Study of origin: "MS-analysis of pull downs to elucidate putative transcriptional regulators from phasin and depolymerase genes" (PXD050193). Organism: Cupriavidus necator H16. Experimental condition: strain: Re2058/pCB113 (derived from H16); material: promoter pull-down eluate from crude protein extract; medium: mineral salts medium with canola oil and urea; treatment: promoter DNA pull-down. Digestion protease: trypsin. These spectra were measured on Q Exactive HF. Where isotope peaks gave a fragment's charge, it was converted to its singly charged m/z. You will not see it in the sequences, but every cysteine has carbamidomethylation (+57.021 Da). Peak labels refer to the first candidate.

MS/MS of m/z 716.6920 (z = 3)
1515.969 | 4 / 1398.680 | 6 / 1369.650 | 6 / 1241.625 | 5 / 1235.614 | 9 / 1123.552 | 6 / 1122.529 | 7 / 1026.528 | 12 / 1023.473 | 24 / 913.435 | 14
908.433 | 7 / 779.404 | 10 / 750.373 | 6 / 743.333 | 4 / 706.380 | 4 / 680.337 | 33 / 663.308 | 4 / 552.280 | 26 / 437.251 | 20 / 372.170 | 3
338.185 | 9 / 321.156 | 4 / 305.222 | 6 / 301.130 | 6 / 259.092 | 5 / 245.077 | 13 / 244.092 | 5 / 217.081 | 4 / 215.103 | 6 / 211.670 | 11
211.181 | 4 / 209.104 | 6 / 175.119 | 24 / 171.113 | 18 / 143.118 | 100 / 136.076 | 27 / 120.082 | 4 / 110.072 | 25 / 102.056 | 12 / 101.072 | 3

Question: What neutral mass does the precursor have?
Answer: The m/z less the proton mass (1.00728), all multiplied by 3, is 2147.054 Da.

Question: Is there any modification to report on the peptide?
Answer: No, nothing to report.

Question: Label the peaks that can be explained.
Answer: 101.07 is immonium Q, 102.06 is immonium E, 110.07 is immonium H, 136.08 is immonium Y, 143.12 is a2, 171.11 is b2, 175.12 is y1, 209.10 is int AH, 215.10 is int VD, 217.08 is int DE-CO, 244.09 is int QD, 245.08 is int DE, 259.09 is int EE, 301.13 is int HY, 321.16 is y2-NH3, 338.19 is y2, 437.25 is y3, 552.28 is y4, 663.31 is y5-NH3, 680.34 is y5, 750.37 is b7, 779.40 is y6, 908.43 is y7, 913.44 is b8, 1023.47 is y8, 1026.53 is b9, 1122.53 is y9, 1235.61 is y10, 1369.65 is b12, 1398.68 is y11

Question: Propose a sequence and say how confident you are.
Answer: GIEELAHYIVDEVQDVYR
Posterior probability: 0.99